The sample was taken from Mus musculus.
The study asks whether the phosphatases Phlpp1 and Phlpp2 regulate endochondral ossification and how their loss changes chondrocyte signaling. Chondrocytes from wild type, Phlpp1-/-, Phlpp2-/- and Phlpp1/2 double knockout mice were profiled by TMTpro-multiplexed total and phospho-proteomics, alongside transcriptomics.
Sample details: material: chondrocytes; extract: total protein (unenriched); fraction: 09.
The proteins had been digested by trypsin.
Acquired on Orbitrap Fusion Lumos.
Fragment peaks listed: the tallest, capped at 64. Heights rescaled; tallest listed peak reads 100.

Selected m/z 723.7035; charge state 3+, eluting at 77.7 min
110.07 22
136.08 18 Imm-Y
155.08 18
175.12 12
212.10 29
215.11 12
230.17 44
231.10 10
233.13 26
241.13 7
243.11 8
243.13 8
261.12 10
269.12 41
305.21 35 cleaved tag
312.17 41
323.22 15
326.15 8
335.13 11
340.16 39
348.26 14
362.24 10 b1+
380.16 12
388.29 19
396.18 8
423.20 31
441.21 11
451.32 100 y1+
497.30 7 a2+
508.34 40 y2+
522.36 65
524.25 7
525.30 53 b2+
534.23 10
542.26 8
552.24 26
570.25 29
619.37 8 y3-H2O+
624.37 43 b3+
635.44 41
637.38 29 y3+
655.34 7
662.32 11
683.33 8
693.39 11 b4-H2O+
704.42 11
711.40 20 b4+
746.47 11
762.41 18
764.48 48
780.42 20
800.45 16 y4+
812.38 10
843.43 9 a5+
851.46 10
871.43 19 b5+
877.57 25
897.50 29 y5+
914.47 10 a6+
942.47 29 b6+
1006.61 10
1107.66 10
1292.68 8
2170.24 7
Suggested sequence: (tmtpro)-GYVSC(cam)ALGC(cam)PYEGK(tmtpro) [very strong, 99%]
Modified residues: a TMTpro tag on the N-terminus, carbamidomethylation on C5, carbamidomethylation on C9 and a TMTpro tag on K14
Elemental formula: C83[13C]14H151N19[15N]4O28S2
Calculated monoisotopic mass: 2168.0891 Da
Explained intensity: 36%
Cleavages seen: 11 of 13
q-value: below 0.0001
From protein: Hydroxymethylglutaryl-CoA lyase, mitochondrial (Hmgcl, P38060)
Order not shown by the fragments: L7-C9